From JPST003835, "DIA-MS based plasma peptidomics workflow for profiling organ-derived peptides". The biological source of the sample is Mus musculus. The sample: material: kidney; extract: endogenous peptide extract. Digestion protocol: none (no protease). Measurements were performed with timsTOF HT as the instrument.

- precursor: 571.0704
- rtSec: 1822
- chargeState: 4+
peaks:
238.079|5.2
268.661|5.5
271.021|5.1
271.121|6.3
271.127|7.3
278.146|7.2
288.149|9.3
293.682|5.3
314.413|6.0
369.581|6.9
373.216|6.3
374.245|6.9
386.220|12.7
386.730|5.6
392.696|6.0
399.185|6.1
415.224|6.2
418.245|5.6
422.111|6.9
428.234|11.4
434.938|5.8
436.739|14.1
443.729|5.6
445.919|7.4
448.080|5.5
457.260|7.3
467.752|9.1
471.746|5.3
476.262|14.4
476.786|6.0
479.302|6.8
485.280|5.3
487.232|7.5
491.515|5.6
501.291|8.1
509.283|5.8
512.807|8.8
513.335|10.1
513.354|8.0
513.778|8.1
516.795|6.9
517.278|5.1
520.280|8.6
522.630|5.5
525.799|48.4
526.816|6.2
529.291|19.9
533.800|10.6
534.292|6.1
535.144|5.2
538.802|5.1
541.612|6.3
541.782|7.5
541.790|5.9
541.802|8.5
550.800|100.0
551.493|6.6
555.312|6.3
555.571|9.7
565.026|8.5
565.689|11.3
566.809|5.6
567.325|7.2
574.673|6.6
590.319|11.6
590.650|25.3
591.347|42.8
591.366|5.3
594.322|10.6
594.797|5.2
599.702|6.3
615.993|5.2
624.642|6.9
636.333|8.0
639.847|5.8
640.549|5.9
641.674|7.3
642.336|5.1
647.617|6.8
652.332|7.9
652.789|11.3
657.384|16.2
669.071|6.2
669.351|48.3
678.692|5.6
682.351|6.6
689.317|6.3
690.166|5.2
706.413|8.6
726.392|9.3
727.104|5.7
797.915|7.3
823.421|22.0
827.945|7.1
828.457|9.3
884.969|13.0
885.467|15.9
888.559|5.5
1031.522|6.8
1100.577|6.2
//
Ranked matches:
- MRQLKNTLDPRGLMNPGKVL (confidence 90%)
Mods: none | Chemical formula: C98H173N31O27S2 | Bond coverage: 9 of 19 | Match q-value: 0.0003 | From protein: Probable D-lactate dehydrogenase, mitochondrial (Ldhd, Q7TNG8) | Position in protein: 465-484 | Taxon: Mus musculus | Precursor neutral mass: 2280.252 Da
Peak assignments:
b9^2 550.800
internal PRGLMN 669.351
y11^2 591.347
b4 529.291
b5 657.384
b15^2 isotope 885.467
b7^2 436.739
b15^2 884.969
b6^2 386.220
b15^3 590.319
b7-17^2 428.234
y5 513.335
b2 288.149
b17^3 641.674
b14^2 827.945
b2-17 271.121
internal PRGLM 555.312
b9 1100.577
b3-17 399.185
b9-18^2 541.790
y12-18^2 639.847
precursor-17^4 566.809